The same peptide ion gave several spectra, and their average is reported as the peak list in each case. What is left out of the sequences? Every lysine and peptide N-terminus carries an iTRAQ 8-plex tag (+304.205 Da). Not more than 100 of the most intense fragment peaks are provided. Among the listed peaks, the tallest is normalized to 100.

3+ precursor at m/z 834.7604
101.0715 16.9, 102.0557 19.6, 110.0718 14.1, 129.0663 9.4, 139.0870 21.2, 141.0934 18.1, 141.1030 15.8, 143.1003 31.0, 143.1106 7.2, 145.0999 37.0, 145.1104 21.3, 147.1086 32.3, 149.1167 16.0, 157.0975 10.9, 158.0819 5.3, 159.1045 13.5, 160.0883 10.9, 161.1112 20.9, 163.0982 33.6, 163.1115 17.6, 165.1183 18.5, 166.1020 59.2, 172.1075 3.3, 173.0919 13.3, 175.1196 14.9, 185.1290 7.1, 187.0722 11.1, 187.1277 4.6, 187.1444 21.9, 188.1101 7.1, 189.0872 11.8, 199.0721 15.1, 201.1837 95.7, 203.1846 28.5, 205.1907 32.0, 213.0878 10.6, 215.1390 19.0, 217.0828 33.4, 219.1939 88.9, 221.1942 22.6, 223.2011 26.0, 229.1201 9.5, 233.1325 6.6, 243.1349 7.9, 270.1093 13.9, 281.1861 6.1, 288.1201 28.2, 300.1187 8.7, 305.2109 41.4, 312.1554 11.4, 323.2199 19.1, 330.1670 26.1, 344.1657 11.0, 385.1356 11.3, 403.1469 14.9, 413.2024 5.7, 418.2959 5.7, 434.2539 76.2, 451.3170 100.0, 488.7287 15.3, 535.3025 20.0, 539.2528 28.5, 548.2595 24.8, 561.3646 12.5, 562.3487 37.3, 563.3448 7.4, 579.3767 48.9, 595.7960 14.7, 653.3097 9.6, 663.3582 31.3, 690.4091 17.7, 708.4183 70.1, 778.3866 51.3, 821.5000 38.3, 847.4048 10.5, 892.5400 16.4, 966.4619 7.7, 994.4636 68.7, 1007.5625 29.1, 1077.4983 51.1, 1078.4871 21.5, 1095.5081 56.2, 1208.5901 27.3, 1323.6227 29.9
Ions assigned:
- y1 +K, 451.3170
- y2 +Q, 579.3767
- y3 +E, 708.4183
- y4 +L, 821.5000
- y5 +A, 892.5400
- y6 +D, 1007.5625
- b1 +E, 434.2539
- b2 +T, 535.3025
- b3 +Q, 663.3582
- b4 +D, 778.3866
- b6 +SE, 994.4636
- b7 +T, 1095.5081
- b8 +L, 1208.5901
- b9 +D, 1323.6227
- y2-H2O, 561.3646
- y2-NH3, 562.3487
- y3-H2O, 690.4091
- b5-H2O, 847.4048
- b7-H2O, 1077.4983
- b7-NH3, 1078.4871
- a6, 966.4619
- int(DTA-H2O), 270.1093
- int(DTA), 288.1201
- int(TLD-H2O), 312.1554
- int(TLD), 330.1670
- int(DTAD), 403.1469
- Q immonium, 101.0715
- E immonium, 102.0557
- whole tag, 305.2109
- y2-NH3+i, 563.3448
Interpretation: ETQDSETLDTADALEQK 99%
Modified residues: only the fixed ones | Elemental formula: C90[13C]14H172N26[15N]2O42 | Matched intensity: 48% | Bond coverage: 14 of 16 | Protein: RNA polymerase sigma-54 factor (rpoN, P24255) | Location: 60-76

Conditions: Source organism: Escherichia coli. Fragmentation mode: HCD.